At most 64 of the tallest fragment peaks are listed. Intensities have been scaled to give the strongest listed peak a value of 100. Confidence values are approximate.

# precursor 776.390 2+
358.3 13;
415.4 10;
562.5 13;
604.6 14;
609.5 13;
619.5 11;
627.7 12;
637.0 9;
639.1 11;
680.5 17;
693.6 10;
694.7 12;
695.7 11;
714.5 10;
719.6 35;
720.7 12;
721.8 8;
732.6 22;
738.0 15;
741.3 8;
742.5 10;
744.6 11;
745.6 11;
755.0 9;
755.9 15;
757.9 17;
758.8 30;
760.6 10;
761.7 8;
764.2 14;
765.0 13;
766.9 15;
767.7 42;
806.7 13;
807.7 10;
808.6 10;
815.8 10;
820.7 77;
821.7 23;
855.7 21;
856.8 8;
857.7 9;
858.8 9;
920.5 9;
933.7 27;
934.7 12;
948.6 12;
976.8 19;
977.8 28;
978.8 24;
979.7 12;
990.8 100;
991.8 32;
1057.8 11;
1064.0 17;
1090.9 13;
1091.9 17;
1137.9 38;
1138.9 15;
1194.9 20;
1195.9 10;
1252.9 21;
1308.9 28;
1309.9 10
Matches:
1. IGEDFGLTDFVNPK 99%
Calculated mass: 1550.7617 Da | Intensity explained: 53% | Precursor neutral mass: 1550.765 Da | Order taken from the database: I1-E3, F10-V11, P13-K14
What each peak is: y3 = 358.3; y5 = 604.6; y6 = 719.6; y7 = 820.7; y8 = 933.7; y9 = 990.8; y10 = 1137.9; y11 = 1252.9; b4 = 415.4; b5 = 562.5; b6 = 619.5; b7 = 732.6; b9 = 948.6; b11 = 1194.9; b12 = 1308.9; b7-H2O = 714.5; precursor-H2O(2+) = 767.7; y6 isotope = 720.7; y7 isotope = 821.7; y8 isotope = 934.7; y9 isotope = 991.8; y10 isotope = 1138.9; b11 isotope = 1195.9; b12 isotope = 1309.9

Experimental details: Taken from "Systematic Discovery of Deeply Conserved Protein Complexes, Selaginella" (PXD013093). Species of origin: Selaginella moellendorffii. enzyme=trypsin. MS/MS acquired on Orbitrap Fusion Lumos. Fragment masses are of low resolution, good to about 0.5 m/z.